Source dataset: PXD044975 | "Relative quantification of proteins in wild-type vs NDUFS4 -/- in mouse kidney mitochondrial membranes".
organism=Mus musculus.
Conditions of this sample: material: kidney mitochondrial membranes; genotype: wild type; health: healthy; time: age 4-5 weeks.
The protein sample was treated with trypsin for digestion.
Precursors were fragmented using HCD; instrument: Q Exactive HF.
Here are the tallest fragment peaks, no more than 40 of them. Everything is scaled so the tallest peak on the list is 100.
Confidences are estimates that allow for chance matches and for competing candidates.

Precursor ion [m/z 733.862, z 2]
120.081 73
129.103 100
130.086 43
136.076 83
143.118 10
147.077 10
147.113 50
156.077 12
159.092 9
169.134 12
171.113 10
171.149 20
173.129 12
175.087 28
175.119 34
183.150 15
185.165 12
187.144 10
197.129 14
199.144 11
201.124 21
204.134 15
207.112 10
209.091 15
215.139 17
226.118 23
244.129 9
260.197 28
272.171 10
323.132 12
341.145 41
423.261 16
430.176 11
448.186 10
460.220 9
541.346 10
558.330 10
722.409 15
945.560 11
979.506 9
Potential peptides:
1. KN[Ammonia-loss]DFEQGELYLK (moderate)
Assignments: 147.113 y1, 260.197 y2, 423.261 y3, 722.409 y6, 979.506 y8, 226.118 b2, 341.145 b3, 129.103 y1-H2O, 130.086 y1-NH3, 209.091 b2-NH3, 323.132 b3-H2O, 120.081 immonium F, 136.076 immonium Y